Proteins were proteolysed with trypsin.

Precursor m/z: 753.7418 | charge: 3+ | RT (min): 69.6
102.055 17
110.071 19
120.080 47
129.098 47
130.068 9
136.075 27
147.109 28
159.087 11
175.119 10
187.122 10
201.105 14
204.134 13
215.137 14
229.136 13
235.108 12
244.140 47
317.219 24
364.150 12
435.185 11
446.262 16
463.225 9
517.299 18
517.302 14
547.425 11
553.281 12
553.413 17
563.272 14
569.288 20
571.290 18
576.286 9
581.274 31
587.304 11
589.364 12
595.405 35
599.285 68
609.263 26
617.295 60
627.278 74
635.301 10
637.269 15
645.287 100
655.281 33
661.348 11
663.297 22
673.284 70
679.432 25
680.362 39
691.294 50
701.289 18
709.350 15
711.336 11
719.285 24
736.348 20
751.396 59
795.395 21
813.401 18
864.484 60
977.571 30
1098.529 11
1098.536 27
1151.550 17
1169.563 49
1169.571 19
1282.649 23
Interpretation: ESLKEPEIDGALILAYAELGK
How sure: 99%
Monoisotopic mass: 2258.2046 Da; Bonds covered: 12 of 20; Neutral mass: 2258.204 Da
Fragment matches: 864.484 y8, 751.396 y7, 680.362 y6, 977.571 y9, 136.075 immonium Y, 317.219 y3, 1282.649 b12, 795.395 b7-H2O, 569.288 b5-H2O, 1169.571 b11, 813.401 b7, 517.299 y5, 1151.550 b11-H2O, 102.055 a1, 446.262 y4, 204.134 y2, 364.150 YAE internal, 587.304 b5, 1098.529 b10, 435.185 AYAE internal, 576.286 b11-H2O^2+